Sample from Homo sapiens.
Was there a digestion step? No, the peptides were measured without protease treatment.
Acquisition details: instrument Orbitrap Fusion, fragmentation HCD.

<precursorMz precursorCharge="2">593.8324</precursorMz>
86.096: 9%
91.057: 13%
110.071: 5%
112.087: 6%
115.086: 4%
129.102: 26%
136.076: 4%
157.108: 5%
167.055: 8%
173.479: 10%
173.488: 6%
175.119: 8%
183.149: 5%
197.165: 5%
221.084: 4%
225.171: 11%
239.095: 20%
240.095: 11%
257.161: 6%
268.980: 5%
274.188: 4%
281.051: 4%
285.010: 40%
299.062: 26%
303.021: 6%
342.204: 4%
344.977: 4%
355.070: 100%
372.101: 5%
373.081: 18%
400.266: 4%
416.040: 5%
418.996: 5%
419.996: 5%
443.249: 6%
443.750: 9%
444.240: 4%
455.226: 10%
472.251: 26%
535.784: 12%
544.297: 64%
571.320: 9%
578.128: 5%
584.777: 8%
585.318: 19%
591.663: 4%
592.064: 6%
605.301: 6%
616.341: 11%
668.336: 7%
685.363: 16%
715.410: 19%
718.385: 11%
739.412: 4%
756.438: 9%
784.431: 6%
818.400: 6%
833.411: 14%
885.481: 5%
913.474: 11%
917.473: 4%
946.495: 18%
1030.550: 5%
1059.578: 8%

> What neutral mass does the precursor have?
The m/z less the proton mass (1.00728), all multiplied by 2, is 1185.650 Da.

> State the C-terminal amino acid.
Valine, i.e. V.

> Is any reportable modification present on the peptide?
None to report.

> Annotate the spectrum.
86.096 imm L/I, 112.087 imm R-NH3, 257.161 y2-NH3, 274.188 y2, 455.226 b4-NH3, 472.251 b4, 571.320 b5, 585.318 p-NH3^2, 616.341 y5, 668.336 b6-NH3, 685.363 b6, 715.410 y6, 756.438 a7, 784.431 b7, 885.481 a8, 913.474 b8, 917.473 y8, 1030.550 y9

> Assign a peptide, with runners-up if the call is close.
RLSDVNVERV - 99%

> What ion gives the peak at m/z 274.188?
The ion y2 accounts for m/z 274.188: the last 2 residues (RV), charge 1+.